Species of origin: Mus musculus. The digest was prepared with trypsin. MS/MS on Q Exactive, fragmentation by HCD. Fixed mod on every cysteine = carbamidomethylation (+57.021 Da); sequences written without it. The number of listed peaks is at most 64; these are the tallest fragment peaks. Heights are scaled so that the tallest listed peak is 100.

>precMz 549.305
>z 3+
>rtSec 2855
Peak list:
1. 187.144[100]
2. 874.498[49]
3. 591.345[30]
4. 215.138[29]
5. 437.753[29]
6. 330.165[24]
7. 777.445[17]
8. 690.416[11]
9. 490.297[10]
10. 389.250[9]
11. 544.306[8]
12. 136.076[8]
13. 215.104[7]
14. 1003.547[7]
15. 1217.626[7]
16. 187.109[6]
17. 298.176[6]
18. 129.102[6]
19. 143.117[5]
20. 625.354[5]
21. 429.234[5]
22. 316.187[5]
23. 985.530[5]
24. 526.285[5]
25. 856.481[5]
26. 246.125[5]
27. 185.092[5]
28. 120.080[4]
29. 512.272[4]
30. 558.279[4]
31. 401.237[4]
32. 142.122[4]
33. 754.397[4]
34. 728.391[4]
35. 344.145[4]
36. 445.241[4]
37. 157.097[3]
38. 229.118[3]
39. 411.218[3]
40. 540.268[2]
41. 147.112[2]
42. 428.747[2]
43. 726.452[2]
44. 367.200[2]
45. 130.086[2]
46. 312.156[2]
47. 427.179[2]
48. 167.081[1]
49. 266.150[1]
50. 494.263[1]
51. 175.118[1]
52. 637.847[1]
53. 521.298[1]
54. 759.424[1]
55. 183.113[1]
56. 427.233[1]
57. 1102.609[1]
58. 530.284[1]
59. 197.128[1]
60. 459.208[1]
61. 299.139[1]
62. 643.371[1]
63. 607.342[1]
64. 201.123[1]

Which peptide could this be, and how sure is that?
1. TITLDVEPSVTTK(gg)K (prob. 0.99)

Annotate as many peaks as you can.
129.10	y1-H2O
130.09	y1-NH3
147.11	y1
157.10	internal-PS-CO
167.08	internal-PS-H2O
183.11	internal-VT-H2O
185.09	internal-PS
187.11	internal-SV
187.14	a2
197.13	b2-H2O
201.12	internal-VT
215.10	internal-DV
215.14	b2
229.12	internal-LD
298.18	b3-H2O
312.16	internal-TLD-H2O
316.19	b3
330.17	internal-TLD
344.15	internal-DVE
389.25	y2
427.23	internal-TTK(gg)-H2O
428.75	y7-H2O^2
429.23	internal-TLDV
437.75	y7^2
445.24	internal-TTK(gg)
490.30	y3
526.29	b5-H2O
544.31	internal-VTTK(gg)
591.35	y4
625.35	b6-H2O
643.37	b6
690.42	y5
728.39	internal-PSVTTK(gg)
754.40	b7-H2O
777.45	y6
856.48	y7-H2O
874.50	y7
985.53	y8-H2O
1003.55	y8
1102.61	y9
1217.63	y10

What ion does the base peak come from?
m/z 187.144 corresponds to a2, i.e. the first 2 residues (TI), charge 1+, minus CO.

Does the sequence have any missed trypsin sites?
None.

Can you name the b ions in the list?
b2, b3 and b6.

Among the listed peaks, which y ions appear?
y1, y2, y3, y4, y5, y6, y7, y8, y9 and y10.